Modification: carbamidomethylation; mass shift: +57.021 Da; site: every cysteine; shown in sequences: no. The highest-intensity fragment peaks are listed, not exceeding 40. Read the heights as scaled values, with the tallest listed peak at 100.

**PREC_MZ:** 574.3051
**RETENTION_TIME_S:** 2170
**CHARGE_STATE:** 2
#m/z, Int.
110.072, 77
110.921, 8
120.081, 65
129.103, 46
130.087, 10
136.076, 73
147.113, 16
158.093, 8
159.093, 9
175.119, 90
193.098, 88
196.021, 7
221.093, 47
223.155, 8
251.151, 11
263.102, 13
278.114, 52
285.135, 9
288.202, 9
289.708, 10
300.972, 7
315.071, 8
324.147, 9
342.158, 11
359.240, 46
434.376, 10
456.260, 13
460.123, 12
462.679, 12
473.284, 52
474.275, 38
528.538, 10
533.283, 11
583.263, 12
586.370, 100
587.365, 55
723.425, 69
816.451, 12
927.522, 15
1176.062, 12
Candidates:
* GYGFHLNAIR (very high, 99%)
Modifications: none | Monoisotopic mass: 1146.5934 Da | Error: +1.9 ppm | Explained intensity: 72% | Bonds covered: 8 of 9
Annotated peaks:
m/z 110.072: imm H
m/z 120.081: imm F
m/z 136.076: imm Y
m/z 158.093: y1-NH3
m/z 175.119: y1
m/z 193.098: a2
m/z 221.093: b2
m/z 223.155: int. HL-CO
m/z 251.151: int. HL
m/z 278.114: b3
m/z 285.135: int. FH
m/z 288.202: y2
m/z 342.158: int. GFH
m/z 359.240: y3
m/z 456.260: y4-NH3
m/z 473.284: y4
m/z 586.370: y5
m/z 723.425: y6
m/z 927.522: y8

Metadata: The biological source of the sample is Homo sapiens. Fragmentation | HCD.